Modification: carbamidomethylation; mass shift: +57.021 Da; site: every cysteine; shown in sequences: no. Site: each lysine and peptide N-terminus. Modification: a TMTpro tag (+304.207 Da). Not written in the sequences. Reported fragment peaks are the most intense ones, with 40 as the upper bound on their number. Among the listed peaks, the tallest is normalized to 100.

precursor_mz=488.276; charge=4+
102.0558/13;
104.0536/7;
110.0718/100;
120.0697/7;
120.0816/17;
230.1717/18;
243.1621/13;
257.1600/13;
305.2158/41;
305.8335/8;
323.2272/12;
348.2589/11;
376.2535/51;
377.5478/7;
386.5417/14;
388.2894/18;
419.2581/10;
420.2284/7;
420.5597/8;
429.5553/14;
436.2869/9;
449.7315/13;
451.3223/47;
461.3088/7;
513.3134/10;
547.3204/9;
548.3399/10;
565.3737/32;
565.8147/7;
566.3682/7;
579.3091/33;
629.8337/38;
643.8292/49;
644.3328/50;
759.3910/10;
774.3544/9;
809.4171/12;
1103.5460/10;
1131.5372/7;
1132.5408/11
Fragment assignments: 451.3223 is y1 +K; 376.2535 is b1 +A; 513.3134 is b2 +H; 257.1600 is b2²⁺; 305.8335 is b5³⁺ +MDR; 579.3091 is b7²⁺ +LE; 386.5417 is b7³⁺; 643.8292 is b8²⁺ +E; 429.5553 is b8³⁺; 548.3399 is y2-NH3; 449.7315 is b5-NH3²⁺; 348.2589 is a1; 102.0558 is immonium E; 104.0536 is immonium M; 110.0718 is immonium H; 305.2158 is cleaved tag; 644.3328 is b8²⁺ 13C
Assignment: AHMDRLEEVNK - 0.99
Chemical formula: C71[13C]14H142N20[15N]4O25S
Theoretical neutral mass: 1949.0650 Da
Explained intensity: 63%

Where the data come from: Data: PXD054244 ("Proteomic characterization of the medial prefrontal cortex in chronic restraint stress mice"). The biological material was derived from Mus musculus. Sample conditions: material: medial prefrontal cortex. Proteins were digested with trypsin. For these measurements the instrument was Orbitrap Fusion Lumos.